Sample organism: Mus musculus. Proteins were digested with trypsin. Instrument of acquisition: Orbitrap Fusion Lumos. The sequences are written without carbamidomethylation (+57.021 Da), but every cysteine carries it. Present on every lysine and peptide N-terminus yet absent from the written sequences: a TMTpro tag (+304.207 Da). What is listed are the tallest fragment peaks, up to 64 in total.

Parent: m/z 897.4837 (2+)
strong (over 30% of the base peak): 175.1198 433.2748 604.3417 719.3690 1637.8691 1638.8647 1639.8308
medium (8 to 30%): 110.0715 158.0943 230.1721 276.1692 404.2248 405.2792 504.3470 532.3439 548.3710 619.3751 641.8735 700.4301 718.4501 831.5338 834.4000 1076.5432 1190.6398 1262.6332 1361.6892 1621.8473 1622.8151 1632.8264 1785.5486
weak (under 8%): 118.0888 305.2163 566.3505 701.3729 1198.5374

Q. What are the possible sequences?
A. QVSVLEDDLSQTR (99%)

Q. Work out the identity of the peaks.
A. 158.0943: y1-NH3; 175.1198: y1; 276.1692: y2; 305.2163: tag ion; 404.2248: y3; 405.2792: a1; 433.2748: b1; 504.3470: a2; 532.3439: b2; 604.3417: y5; 619.3751: b3; 700.4301: b4-H2O; 718.4501: b4; 719.3690: y6; 831.5338: b5; 834.4000: y7; 1076.5432: y9; 1190.6398: b8; 1262.6332: y11; 1361.6892: y12

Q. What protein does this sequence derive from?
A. Nuclear distribution protein nudE-like 1 (Ndel1, Q9ERR1), residues 93 to 105.

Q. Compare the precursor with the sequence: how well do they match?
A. We calculate m/z 897.4818, so the error is +2.1 ppm.

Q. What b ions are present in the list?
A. b1, b2, b3, b4, b5 and b8.

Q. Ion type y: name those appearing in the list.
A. y1, y2, y3, y5, y6, y7, y9, y11 and y12.